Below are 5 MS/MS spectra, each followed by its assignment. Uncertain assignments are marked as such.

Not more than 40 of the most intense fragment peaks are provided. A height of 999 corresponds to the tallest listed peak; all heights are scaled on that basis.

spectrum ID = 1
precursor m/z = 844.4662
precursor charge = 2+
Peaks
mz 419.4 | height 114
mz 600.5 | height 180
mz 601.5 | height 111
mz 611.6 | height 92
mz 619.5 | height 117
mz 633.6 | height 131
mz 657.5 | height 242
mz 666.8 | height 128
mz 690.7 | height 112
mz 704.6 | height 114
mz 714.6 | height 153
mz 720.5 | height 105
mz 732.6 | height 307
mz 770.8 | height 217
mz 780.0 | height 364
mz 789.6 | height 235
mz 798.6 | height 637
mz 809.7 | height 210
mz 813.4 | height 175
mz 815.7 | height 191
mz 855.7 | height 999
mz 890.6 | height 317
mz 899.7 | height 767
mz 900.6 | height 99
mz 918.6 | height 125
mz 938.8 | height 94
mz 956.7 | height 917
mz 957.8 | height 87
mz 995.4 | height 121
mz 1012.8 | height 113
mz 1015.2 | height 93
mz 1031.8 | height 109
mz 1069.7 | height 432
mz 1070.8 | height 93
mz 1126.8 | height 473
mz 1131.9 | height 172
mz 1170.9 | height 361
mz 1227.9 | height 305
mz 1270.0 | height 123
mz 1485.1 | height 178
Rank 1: [+57.0215]-YVVVTGITPTPLGEGK
Confidence in the match: unlikely
Alternative assignments: -
Peak assignments:
mz,ion
419.4,b3
600.5,y6
619.5,b5
789.6,b7
798.6,y8
890.6,b8
899.7,y9
900.6,y9 13C
1012.8,y10
1069.7,y11
1170.9,y12
1270.0,y13

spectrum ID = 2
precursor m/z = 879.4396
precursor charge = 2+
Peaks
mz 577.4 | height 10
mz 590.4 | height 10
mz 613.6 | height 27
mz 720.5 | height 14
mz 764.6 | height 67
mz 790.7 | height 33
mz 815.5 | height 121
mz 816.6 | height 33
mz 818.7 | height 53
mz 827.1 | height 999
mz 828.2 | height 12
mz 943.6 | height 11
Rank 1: no peptide assigned

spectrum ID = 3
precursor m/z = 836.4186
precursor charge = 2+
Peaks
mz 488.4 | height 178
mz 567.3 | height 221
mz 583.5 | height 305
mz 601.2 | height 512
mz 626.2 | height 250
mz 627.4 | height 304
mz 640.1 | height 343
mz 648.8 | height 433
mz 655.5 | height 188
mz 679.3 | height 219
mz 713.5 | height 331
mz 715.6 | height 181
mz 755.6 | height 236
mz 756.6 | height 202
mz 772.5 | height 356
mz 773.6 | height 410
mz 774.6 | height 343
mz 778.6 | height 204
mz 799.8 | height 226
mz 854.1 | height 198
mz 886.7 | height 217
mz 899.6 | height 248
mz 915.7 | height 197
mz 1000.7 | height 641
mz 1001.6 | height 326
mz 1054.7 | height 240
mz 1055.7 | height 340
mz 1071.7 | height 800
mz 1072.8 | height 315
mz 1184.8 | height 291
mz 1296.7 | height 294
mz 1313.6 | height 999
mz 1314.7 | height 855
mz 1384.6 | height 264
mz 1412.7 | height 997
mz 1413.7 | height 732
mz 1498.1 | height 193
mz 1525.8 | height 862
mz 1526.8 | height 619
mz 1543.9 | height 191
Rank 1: QS[+27.9949]NNEANLREEVLK
Confidence in the match: possible
Alternative assignments: [+27.9949]-QSNNEANLREEVLK, unlikely
The doubt is over which residue is modified.
Peak assignments, taking the likeliest candidate:
mz,ion
488.4,y4
601.2,b5
655.5,b6-NH3
755.6,y6-H2O
772.5,y13(2+)
773.6,y6
886.7,y7
899.6,b8
1000.7,y8
1001.6,y8 13C
1054.7,y9-NH3
1055.7,b9
1071.7,y9
1072.8,y9 13C
1184.8,b10
1296.7,y11-H2O or b11-NH3
1313.6,b11
1412.7,b12
1413.7,b12 13C
1525.8,b13
1526.8,b13 13C
1543.9,y13

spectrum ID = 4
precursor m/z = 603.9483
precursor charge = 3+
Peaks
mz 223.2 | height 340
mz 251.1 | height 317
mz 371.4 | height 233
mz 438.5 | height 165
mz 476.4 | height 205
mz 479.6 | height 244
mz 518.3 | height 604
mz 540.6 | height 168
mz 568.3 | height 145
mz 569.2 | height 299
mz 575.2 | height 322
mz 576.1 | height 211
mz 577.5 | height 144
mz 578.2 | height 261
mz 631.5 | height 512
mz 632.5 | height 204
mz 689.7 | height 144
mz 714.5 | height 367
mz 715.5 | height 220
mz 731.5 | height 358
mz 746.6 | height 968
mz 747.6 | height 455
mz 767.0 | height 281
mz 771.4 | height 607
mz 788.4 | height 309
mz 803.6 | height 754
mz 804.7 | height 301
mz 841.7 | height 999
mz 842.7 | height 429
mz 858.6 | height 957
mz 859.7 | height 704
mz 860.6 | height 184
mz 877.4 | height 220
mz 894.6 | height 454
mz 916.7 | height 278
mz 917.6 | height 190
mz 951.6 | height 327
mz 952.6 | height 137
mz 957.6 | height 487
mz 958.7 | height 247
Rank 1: KD[+57.0215]DEENYLDLFSHK
Confidence in the match: unlikely
Alternative assignments: KDDE[+57.0215]ENYLDLFSHK, unlikely; KDDEE[+57.0215]NYLDLFSHK, unlikely; KDD[+57.0215]EENYLDLFSHK, unlikely
The doubt is over which residue is modified.
Peak assignments, taking the likeliest candidate:
mz,ion
371.4,y3
476.4,b7(2+)
518.3,y4
569.2,y9(2+)
631.5,y5
632.5,y5 13C
746.6,y6
747.6,y6 13C
788.4,b6
841.7,y13(2+)
951.6,b7
952.6,b7 13C

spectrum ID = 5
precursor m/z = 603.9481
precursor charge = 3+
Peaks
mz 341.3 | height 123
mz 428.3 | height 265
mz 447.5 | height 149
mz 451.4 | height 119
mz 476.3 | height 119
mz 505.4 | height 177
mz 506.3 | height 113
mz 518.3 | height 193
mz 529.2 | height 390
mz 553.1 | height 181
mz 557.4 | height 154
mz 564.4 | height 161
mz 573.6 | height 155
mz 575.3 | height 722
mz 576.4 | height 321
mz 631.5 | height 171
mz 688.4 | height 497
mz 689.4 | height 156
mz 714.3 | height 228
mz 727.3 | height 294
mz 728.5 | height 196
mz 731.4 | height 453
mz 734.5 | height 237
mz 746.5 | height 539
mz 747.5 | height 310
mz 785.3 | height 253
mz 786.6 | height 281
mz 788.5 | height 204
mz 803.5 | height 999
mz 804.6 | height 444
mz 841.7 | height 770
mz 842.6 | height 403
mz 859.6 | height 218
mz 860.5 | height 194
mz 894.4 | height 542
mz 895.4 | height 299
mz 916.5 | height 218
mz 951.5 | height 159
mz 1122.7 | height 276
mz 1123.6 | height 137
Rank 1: unknown

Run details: Sample source (organism): Homo sapiens. The digestion used trypsin. These spectra were measured on LTQ Orbitrap Velos. Low-resolution MS/MS; allow 0.5 m/z on fragment masses.